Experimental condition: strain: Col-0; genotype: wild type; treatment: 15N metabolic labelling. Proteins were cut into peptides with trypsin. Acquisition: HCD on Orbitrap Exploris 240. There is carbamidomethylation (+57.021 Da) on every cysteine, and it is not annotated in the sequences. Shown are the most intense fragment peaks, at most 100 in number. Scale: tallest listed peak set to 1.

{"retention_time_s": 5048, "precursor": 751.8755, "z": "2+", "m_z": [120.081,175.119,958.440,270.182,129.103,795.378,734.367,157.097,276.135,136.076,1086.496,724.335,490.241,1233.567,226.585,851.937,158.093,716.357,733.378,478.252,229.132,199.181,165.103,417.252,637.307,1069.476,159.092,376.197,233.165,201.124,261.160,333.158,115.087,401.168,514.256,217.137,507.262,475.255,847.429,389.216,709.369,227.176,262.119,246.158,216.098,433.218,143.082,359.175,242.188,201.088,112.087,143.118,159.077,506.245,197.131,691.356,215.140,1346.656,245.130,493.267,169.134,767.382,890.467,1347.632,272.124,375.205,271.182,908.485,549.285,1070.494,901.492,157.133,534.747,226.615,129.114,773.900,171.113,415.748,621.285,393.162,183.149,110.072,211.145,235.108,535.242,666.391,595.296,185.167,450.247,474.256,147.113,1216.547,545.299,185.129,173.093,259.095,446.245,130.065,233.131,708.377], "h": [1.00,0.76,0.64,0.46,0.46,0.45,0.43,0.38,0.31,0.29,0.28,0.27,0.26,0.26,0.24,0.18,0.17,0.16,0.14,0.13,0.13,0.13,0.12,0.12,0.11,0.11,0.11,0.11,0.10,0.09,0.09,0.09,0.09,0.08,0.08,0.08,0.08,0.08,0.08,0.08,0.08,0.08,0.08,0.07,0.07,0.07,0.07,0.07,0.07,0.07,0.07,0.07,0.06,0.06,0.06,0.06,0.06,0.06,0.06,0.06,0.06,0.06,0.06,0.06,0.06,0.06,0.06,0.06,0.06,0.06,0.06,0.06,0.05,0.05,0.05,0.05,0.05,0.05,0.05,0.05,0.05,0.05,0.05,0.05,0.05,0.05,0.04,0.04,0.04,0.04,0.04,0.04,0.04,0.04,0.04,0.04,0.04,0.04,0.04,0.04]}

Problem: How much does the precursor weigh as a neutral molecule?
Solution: The neutral mass is 1501.736 Da, from (m/z − 1.00728) × 2.

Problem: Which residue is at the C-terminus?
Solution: Arginine [R].

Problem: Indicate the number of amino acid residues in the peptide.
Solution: 12 amino acid residues.

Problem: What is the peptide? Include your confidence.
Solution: (carb)-LIFQYASFNNSR
Est. probability: 85%
Not ruled out: anything else, 15%

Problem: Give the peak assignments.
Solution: 175.119 -> y1 | 376.197 -> y3 | 490.241 -> y4 | 637.307 -> y5 | 724.335 -> y6 | 795.378 -> y7 | 958.440 -> y8 | 1086.496 -> y9 | 1233.567 -> y10 | 1346.656 -> y11 | 157.097 -> b1 | 270.182 -> b2 | 417.252 -> b3 | 708.377 -> b5 | 158.093 -> y1-NH3 | 1069.476 -> y9-NH3 | 534.747 -> y9-H2O²⁺ | 535.242 -> y9-NH3²⁺ | 1216.547 -> y10-NH3 | 691.356 -> b5-NH3 | 129.103 -> a1 | 242.188 -> a2 | 159.077 -> internal-AS | 233.165 -> internal-IF-CO | 235.108 -> internal-YA | 261.160 -> internal-IF | 262.119 -> internal-FN | 276.135 -> internal-FQ | 389.216 -> internal-IFQ | 112.087 -> imm(R-NH3) | 120.081 -> imm(F) | 129.114 -> imm(R) | 136.076 -> imm(Y)

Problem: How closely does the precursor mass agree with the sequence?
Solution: Calculation gives m/z 751.8730, hence an error of +3.4 ppm.

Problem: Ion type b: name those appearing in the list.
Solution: b1, b2, b3 and b5.

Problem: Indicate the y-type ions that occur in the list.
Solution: y1, y3, y4, y5, y6, y7, y8, y9, y10 and y11.

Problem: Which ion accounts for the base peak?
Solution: Ion imm(F) is the peak at m/z 120.081: the immonium ion of phenylalanine.